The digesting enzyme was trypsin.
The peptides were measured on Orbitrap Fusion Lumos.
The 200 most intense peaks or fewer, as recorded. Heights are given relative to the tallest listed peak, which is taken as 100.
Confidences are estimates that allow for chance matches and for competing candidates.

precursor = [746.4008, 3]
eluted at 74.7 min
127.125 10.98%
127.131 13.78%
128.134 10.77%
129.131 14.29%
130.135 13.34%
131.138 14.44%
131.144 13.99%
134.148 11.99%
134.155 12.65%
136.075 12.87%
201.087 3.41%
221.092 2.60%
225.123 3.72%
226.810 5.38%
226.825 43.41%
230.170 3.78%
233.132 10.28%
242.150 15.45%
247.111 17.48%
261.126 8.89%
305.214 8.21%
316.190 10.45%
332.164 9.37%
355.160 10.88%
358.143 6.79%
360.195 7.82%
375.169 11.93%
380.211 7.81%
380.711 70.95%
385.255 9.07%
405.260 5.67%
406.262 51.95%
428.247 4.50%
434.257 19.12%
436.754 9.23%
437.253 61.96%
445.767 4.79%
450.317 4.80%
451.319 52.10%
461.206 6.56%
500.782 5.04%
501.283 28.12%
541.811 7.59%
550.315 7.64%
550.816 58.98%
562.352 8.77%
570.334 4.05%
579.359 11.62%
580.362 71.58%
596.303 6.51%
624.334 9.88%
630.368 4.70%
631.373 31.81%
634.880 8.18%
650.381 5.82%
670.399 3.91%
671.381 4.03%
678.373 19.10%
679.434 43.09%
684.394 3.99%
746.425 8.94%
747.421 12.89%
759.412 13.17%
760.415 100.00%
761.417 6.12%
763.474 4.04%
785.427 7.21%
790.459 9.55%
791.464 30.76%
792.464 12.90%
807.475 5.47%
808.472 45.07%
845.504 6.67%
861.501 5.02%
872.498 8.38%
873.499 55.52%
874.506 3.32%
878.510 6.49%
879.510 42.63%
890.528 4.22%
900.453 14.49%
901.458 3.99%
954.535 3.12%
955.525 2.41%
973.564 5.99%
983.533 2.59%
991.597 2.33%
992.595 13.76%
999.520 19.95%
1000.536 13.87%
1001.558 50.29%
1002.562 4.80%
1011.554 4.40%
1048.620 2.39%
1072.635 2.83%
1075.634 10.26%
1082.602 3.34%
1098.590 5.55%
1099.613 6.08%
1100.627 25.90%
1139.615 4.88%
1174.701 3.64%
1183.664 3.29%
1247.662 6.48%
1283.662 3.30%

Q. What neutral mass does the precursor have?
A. A neutral mass of 2236.181 Da follows from (m/z − 1.00728) × 3.

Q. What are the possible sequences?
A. [+304.2071]-EPFLYGQVVDNTGQPIR
Confidence in the match: very strong
Also possible: none found

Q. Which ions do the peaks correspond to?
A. 127.125 -> reporter ion, 127.131 -> reporter ion, 128.134 -> reporter ion, 129.131 -> reporter ion, 130.135 -> reporter ion, 131.138 -> reporter ion, 131.144 -> reporter ion, 134.148 -> reporter ion, 134.155 -> reporter ion, 136.075 -> Imm-Y, 305.214 -> whole tag, 385.255 -> y3, 406.262 -> a1, 434.257 -> b1, 570.334 -> y5, 650.381 -> a3, 671.381 -> y6, 678.373 -> b3, 785.427 -> y7, 791.464 -> b4, 792.464 -> b4 iso1, 900.453 -> y8, 901.458 -> y8 iso1, 954.535 -> b5, 999.520 -> y9, 1011.554 -> b6, 1098.590 -> y10, 1139.615 -> b7, 1283.662 -> y12
Probably mixed in: [+304.2071]-TPQELQVM[+15.9949]IAEVEK[+304.2071] [z=3] - 451.319 -> y1, 580.362 -> y2, 631.373 -> b3, 679.434 -> y3, 760.415 -> b4, 808.472 -> y4, 873.499 -> b5, 879.510 -> y5, 992.595 -> y6, 1001.558 -> b6, 1100.627 -> b7, 1247.662 -> b8